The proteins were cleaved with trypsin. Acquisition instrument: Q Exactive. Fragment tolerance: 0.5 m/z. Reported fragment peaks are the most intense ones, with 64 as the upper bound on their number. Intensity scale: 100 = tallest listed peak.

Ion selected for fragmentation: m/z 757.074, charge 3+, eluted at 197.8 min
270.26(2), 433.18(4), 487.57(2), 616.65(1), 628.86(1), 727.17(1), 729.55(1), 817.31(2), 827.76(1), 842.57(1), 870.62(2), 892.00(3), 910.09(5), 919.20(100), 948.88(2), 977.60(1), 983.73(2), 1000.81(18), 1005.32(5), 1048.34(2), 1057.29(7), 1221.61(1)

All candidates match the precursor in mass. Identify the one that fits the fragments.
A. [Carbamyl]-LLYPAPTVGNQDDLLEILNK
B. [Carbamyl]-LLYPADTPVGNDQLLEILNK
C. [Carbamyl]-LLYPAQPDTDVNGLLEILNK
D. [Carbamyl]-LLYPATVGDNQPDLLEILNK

Answer: B ([Carbamyl]-LLYPADTPVGNDQLLEILNK).

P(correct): 85%
Marked peaks: 919.20: y17^2+; 1000.81: y18^2+; 1057.29: y19^2+; 1005.32: b18^2+; 910.09: y17-18^2+; 433.18: b3; 892.00: b16^2+; 948.88: b17^2+; 870.62: y16^2+; 817.31: b7; 270.26: b2; 729.55: y6; 842.57: y7